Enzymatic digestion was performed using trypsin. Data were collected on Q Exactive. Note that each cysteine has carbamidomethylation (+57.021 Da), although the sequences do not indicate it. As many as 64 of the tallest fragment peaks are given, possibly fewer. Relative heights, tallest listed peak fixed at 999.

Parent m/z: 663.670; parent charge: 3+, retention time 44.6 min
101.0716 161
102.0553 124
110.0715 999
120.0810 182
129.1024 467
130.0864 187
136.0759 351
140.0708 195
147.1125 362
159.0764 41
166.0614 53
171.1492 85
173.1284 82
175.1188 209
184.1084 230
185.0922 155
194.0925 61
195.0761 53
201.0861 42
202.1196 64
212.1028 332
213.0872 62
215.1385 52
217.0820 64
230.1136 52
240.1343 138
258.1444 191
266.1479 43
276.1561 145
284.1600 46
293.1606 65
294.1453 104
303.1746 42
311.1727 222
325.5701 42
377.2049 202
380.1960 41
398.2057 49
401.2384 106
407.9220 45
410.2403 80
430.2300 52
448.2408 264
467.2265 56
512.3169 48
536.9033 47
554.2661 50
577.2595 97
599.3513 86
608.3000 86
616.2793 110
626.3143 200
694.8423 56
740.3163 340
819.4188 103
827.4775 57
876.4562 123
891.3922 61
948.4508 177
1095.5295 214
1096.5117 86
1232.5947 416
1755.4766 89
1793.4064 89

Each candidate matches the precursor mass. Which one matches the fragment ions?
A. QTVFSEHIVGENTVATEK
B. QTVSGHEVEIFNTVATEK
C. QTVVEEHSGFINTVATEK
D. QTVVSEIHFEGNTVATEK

D

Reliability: near certain
Fragment matches: y1 at 147.11, y2 at 276.16, y3 at 377.20, y4 at 448.24, y8 at 819.42, y9 at 948.45, y10 at 1095.53, y11 at 1232.59, b2 at 230.11, y1-H2O at 129.10, y1-NH3 at 130.09, y2-H2O at 258.14, y4-H2O at 430.23, b2-H2O at 212.10, b2-NH3 at 213.09, b3-H2O at 311.17, b4-H2O at 410.24, b6-H2O at 626.31, b8-H2O at 876.46, a1 at 101.07, a2 at 202.12, int. SE at 217.08, int. EIH at 380.20, int. SEIH at 467.23, immonium E at 102.06, immonium H at 110.07, immonium F at 120.08